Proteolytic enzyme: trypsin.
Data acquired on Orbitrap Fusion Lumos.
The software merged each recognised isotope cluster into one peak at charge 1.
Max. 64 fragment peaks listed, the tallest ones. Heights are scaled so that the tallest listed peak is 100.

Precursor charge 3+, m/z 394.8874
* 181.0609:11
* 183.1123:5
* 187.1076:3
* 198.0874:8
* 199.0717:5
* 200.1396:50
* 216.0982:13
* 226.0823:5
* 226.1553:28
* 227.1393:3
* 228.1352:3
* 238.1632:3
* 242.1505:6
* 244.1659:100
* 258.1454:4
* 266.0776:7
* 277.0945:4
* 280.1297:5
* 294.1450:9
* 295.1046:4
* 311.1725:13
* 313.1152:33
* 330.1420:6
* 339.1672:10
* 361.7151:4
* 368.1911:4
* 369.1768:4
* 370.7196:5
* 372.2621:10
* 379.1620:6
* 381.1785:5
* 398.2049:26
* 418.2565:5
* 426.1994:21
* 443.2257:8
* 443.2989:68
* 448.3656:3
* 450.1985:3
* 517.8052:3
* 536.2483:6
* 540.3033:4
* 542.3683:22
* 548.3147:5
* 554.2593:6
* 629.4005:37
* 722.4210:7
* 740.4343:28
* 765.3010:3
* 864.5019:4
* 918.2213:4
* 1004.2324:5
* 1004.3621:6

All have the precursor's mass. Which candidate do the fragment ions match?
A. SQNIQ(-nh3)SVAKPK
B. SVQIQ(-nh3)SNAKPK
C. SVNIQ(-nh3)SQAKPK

Chosen: A (SQNIQ(-nh3)SVAKPK). A count of matched b and y ions gives 12 for A, 5 for B and 5 for C.

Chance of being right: 90%
Annotation:
ion	m/z
y2	244.1659
y4	443.2989
internal-AK	200.1396
y6	629.4005
b3-NH3	313.1152
y7	740.4343
y2-H2O	226.1553
y5	542.3683
b4-NH3	426.1994
b2	216.0982
internal-NIQ(-nh3)	339.1672
y3	372.2621
b4	443.2257
b2-H2O	198.0874
y7-H2O	722.4210
b5	554.2593
b5-H2O	536.2483
b3	330.1420
y10²⁺	548.3147
y8-H2O²⁺	418.2565
y7²⁺	370.7196
b2-NH3	199.0717
internal-Q(-nh3)SVA	369.1768
y7-H2O²⁺	361.7151
internal-SVA	258.1454
internal-NI	228.1352
y2-NH3	227.1393
internal-SV	187.1076